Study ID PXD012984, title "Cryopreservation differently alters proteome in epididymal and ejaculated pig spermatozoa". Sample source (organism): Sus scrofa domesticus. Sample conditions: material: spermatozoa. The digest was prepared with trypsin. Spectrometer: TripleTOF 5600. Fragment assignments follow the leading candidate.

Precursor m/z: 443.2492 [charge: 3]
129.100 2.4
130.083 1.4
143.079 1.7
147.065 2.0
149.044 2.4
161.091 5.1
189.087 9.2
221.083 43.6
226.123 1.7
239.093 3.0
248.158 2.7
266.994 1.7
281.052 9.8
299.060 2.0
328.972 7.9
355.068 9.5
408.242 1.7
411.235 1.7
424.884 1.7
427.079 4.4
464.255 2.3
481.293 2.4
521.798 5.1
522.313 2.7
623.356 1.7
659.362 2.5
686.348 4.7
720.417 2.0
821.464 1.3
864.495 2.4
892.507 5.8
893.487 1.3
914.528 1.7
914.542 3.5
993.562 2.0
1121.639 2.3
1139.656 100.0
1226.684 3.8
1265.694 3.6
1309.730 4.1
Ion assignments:
ion	m/z
y1-H2O	129.100
int AA	143.079
a2	161.091
b2	189.087
y2	248.158
y8²⁺	408.242
y10²⁺	521.798
y7	659.362
y9	914.542
y11-H2O	1121.639
y11	1139.656
y12	1226.684
Likeliest peptide: TSPQVRPAATATK - confident, 99%
Mods: none | Formula: C56H98N18O19 | Calculated mass: 1326.7256 Da | Precursor mass error: +0.2 ppm | Explained intensity: 52% | Bonds covered: 7 of 12 | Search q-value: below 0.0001 | Measured neutral mass: 1326.726 Da | Order not fixed by the main ion series: P7-A11, T12-K13